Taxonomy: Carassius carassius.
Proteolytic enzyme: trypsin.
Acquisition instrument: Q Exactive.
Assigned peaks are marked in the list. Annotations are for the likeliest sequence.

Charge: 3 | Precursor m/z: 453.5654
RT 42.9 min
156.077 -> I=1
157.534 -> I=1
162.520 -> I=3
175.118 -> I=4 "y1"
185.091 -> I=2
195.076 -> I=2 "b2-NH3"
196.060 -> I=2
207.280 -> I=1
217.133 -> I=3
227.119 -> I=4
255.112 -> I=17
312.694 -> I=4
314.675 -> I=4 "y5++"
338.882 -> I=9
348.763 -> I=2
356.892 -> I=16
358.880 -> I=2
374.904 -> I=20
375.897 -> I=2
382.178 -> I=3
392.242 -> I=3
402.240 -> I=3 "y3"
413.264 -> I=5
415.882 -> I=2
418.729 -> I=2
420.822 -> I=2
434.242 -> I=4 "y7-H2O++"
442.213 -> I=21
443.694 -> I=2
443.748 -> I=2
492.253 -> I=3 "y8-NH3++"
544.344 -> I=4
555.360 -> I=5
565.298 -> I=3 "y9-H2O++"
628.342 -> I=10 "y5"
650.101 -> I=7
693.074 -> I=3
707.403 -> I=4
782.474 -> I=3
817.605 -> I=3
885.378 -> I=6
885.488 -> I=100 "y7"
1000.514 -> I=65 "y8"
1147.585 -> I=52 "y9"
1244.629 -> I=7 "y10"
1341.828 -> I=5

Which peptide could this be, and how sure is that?
1) NPFDTRPELNR (0.99)

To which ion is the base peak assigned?
m/z 885.488 is due to y7, that is, the last 7 residues (TRPELNR), charge 1+.